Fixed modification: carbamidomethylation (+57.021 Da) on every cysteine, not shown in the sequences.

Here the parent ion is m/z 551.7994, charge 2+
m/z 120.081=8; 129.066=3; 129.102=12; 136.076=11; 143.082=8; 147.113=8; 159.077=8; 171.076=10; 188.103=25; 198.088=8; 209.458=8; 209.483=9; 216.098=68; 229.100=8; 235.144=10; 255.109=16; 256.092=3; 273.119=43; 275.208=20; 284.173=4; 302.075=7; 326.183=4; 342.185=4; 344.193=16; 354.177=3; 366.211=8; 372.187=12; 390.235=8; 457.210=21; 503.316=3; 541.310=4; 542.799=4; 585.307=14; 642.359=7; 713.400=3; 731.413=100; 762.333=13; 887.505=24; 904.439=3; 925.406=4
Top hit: NTGVPMIDKK 99%
Modifications: none | Elemental formula: C47H83N13O15S | Calculated mass: 1101.5852 Da | Mass error: -0.9 ppm | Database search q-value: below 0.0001 | Protein's organism: Liquorilactobacillus hordei | Measured neutral mass: 1101.584 Da
Peak identities:
m/z 120.081=8 [n/a]; 129.066=3 [n/a]; 129.102=12 [y1-H2O]; 136.076=11 [n/a]; 143.082=8 [n/a]; 147.113=8 [y1]; 159.077=8 [TG internal]; 171.076=10 [n/a]; 188.103=25 [a2]; 198.088=8 [b2-H2O]; 209.458=8 [n/a]; 209.483=9 [n/a]; 216.098=68 [b2]; 229.100=8 [PM internal]; 235.144=10 [n/a]; 255.109=16 [b3-H2O]; 256.092=3 [b3-NH3]; 273.119=43 [b3]; 275.208=20 [y2]; 284.173=4 [n/a]; 302.075=7 [n/a]; 326.183=4 [n/a]; 342.185=4 [PMI internal]; 344.193=16 [a4]; 354.177=3 [b4-H2O]; 366.211=8 [y6²⁺]; 372.187=12 [b4]; 390.235=8 [y3]; 457.210=21 [PMID internal]; 503.316=3 [y4]; 541.310=4 [n/a]; 542.799=4 [parent-H2O²⁺]; 585.307=14 [PMIDK internal]; 642.359=7 [n/a]; 713.400=3 [y6-H2O]; 731.413=100 [y6]; 762.333=13 [n/a]; 887.505=24 [y8]; 904.439=3 [n/a]; 925.406=4 [n/a]

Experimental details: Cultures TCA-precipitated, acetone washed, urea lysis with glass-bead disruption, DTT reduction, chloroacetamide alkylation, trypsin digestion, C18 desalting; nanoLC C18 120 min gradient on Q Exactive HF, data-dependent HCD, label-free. Peptides were generated by digestion with trypsin. MS2 spectra: HCD, acquired on Q Exactive HF.